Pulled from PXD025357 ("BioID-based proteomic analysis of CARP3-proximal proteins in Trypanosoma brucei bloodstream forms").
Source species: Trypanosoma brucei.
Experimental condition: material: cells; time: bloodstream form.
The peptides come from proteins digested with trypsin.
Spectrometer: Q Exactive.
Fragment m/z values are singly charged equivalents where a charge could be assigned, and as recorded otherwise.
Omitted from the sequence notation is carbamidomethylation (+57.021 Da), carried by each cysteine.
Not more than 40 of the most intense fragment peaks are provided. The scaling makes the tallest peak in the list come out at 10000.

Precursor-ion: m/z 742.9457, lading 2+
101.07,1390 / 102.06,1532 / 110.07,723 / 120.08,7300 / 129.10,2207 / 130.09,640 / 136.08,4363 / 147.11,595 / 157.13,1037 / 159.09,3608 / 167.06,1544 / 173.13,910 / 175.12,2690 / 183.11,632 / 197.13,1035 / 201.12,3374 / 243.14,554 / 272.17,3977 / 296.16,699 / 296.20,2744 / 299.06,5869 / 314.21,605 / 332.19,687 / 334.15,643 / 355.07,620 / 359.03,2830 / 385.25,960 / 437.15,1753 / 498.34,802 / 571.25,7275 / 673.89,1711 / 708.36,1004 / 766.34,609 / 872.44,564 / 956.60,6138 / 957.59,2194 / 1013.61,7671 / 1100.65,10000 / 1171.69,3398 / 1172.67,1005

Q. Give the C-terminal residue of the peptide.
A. R, that is, arginine.

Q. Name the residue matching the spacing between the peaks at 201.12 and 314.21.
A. The observed gap, 113.09, agrees with the residue mass of leucine or isoleucine (L/I), 113.08.

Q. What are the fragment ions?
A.
| m/z | ion |
|---|---|
| 175.12 | y1 +R |
| 272.17 | y2 +P |
| 385.25 | y3 +L |
| 498.34 | y4 +L |
| 956.60 | y8 |
| 1013.61 | y9 +G |
| 1171.69 | y11 +AS |
| 201.12 | b2 +LS |
| 314.21 | b3 +L |
| 1100.65 | b11 |
| 183.11 | b2-H2O |
| 296.20 | b3-H2O |
| 173.13 | a2 |
| 120.08 | F immonium |

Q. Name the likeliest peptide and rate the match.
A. LSLASGPFTLLLPR
Confidence: very strong

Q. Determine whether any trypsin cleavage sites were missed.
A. No, none.

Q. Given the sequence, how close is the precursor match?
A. The mass error is +0.4 ppm, as the calculated m/z is 742.9454.